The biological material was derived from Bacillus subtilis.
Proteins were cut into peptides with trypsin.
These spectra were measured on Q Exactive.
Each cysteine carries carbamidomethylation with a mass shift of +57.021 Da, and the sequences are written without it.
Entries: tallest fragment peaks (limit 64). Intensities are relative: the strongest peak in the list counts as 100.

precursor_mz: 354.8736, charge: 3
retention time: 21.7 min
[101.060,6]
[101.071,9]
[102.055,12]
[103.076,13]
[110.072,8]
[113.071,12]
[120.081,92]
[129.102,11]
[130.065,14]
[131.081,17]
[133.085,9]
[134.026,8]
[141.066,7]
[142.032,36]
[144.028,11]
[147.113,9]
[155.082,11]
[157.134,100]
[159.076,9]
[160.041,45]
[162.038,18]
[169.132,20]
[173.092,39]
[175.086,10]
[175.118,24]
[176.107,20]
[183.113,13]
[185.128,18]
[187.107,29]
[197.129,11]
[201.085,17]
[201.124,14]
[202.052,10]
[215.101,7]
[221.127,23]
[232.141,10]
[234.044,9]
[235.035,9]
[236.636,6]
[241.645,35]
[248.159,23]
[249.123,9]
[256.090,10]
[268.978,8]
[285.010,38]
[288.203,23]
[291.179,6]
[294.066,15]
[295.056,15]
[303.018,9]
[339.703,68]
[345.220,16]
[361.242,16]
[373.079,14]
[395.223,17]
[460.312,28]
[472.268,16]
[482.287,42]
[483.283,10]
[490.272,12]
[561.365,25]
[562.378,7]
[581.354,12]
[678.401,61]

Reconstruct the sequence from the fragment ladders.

The precursor sits at m/z 354.8736 with charge 3+, so the neutral mass is 1061.599 Da.

y ladder from the C-terminus, baseline water + proton = 19.018:
y1 175.118: +156.100 = R
y2 232.141: +57.023 = G
y3 345.220: +113.079 = L/I
y4 482.287: +137.067 = H
y5 581.354: +99.067 = V
y6 678.401: +97.047 = P
Spacing between the final y ion and MH+: 384.21 = an unread stretch

Result: (384.21 Da)PVHLGR, incomplete where a mass is shown. Mass does not tell L from I, so L stands for either.

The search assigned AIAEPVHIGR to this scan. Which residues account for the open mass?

AIAE weighs 384.201, for the gap of 384.21.
Whole peptide: calculated 1061.598 Da, measured 1061.599.

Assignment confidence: almost certain, 99%
Explained peaks: 157.13 -> a2, 339.70 -> y6++, 678.40 -> y6, 482.29 -> y4, 241.65 -> y4++, 175.12 -> y1, 185.13 -> b2, 395.22 -> y7-H2O++, 345.22 -> y3, 102.06 -> immonium E, 581.35 -> y5, 232.14 -> y2, 110.07 -> immonium H, 291.18 -> y5++